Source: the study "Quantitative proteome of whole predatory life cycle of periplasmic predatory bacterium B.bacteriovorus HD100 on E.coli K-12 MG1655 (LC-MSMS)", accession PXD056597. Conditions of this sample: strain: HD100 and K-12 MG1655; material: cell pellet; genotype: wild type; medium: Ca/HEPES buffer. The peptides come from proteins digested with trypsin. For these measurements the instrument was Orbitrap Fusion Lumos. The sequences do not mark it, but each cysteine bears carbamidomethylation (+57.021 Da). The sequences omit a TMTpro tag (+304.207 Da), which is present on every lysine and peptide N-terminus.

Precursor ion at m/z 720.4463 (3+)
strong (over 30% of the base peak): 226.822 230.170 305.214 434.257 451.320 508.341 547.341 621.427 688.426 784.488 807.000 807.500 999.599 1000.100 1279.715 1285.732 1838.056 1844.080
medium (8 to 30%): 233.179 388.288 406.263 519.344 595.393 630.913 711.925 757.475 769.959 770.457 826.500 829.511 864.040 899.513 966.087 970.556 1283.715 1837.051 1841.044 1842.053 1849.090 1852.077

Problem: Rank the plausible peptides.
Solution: ELPIKADYIGK
Assignment confidence: almost certain, 99%

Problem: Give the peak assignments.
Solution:
mz,ion
451.320,y1+ +K
508.341,y2+ +G
621.427,y3+ +I
784.488,y4+ +Y
899.513,y5+ +D
970.556,y6+ +A
807.000,y9++ +PIK
434.257,b1+ +E
547.341,b2+ +L
757.475,b4+ +PI
595.393,b5++ +K
630.913,b6++ +A
688.426,b7++ +D
769.959,b8++ +Y
826.500,b9++ +I
406.263,a1+
519.344,a2+
829.511,int PIKAD
305.214,tag ion
770.457,b8++ isotope
807.500,y9++ isotope

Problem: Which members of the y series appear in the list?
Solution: y1, y2, y3, y4, y5, y6 and y9.